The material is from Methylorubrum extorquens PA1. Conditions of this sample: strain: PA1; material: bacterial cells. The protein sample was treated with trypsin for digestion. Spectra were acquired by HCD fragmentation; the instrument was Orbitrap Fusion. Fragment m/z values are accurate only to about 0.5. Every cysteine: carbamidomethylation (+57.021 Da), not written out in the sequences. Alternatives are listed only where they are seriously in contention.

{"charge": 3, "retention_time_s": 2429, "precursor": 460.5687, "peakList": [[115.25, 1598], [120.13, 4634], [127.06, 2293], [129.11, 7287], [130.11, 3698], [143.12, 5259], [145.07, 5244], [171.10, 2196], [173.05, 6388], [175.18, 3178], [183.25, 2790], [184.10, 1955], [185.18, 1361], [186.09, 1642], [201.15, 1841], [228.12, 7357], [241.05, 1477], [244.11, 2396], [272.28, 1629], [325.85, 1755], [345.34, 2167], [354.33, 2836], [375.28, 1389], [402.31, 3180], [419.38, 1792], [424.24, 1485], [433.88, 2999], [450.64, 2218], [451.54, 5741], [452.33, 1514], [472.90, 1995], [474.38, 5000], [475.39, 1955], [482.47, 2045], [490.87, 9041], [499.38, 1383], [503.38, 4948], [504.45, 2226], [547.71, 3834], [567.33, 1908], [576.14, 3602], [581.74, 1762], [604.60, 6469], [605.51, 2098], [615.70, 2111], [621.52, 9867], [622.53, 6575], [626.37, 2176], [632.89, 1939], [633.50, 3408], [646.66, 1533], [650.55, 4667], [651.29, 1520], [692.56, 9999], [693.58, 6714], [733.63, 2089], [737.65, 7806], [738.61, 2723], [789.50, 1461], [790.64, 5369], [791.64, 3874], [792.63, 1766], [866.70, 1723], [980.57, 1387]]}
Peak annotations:
402.31: y3
503.38: y4
650.55: y5
325.85: y5(2+)
737.65: y6
866.70: y7
433.88: y7(2+)
980.57: y8
490.87: y8(2+)
547.71: y9(2+)
576.14: y10(2+)
604.60: y11(2+)
632.89: y12(2+)
173.05: b2
129.11: y1-18
145.07: a2
120.13: Imm-F
504.45: y4 isotope
738.61: y6 isotope
Hits: {"N[Deamidated]GGGLNESFTVRK": "98%"}
PTMs: deamidation on N1; Molecular formula: C58H94N18O21; Theoretical neutral mass: 1378.6841 Da; Mass error: +0.1 ppm; Explained intensity: 37%; Cleavages seen: 10 of 12; Protein's organism: Methylorubrum extorquens; Measured neutral mass: 1378.684 Da; Residues whose order the peaks leave open: V11-K13